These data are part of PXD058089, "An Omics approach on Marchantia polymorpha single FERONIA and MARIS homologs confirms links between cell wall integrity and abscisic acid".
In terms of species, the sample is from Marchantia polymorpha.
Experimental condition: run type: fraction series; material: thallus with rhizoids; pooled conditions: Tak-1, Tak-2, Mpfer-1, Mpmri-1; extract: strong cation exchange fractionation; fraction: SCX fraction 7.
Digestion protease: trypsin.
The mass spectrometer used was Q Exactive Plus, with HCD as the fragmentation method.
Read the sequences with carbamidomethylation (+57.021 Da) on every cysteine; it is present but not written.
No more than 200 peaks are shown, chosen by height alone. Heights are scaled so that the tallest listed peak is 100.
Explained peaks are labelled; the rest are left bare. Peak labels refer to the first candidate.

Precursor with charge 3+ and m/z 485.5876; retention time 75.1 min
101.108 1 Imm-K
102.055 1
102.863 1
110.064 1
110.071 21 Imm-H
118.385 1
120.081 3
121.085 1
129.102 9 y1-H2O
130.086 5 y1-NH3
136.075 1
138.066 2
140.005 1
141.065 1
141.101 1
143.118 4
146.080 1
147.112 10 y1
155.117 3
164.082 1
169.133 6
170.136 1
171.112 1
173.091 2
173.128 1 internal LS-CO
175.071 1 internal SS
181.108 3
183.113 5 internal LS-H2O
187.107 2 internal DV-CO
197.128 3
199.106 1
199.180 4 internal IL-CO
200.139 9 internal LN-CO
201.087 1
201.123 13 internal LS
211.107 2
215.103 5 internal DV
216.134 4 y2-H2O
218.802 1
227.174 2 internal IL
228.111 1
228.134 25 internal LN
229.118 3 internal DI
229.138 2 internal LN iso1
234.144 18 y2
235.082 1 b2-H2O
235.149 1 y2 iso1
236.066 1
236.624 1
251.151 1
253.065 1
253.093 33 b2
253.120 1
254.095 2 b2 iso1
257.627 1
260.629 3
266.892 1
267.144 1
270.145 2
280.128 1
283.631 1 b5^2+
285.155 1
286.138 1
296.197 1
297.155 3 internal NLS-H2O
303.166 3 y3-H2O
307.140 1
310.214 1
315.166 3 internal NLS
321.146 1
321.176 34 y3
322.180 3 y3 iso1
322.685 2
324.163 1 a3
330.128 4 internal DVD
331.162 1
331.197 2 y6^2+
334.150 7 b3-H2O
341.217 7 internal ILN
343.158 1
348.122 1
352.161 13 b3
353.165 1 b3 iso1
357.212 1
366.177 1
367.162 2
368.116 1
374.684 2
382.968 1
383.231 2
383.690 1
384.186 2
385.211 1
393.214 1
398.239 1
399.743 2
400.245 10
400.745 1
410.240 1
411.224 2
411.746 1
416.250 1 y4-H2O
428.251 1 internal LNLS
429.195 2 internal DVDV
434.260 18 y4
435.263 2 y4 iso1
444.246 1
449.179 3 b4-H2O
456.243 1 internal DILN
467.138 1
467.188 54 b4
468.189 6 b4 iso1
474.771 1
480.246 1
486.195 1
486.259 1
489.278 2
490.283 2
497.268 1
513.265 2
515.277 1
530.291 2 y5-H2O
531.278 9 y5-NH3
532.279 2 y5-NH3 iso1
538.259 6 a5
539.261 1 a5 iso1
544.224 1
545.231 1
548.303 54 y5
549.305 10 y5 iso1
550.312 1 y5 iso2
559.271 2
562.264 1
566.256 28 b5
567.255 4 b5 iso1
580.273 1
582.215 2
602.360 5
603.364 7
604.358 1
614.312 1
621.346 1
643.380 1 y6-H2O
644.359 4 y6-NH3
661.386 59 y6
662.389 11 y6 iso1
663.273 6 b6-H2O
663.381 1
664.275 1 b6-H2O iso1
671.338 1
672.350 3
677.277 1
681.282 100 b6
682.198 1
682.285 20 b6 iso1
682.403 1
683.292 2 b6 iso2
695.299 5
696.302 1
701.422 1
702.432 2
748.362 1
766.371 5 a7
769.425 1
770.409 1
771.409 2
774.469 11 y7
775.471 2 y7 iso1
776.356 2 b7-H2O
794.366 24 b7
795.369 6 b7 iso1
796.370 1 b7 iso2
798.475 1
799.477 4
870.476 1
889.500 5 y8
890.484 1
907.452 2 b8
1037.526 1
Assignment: HDVDVDILNLSSK, 99%
Modifications: none; Formula: C62H103N17O23; Monoisotopic mass: 1453.7413 Da; Mass error: -0.2 ppm; Share of listed intensity explained: 82%; Species: Marchantia polymorpha; Measured neutral mass: 1453.741 Da; Residues the ladder does not order: H1-D2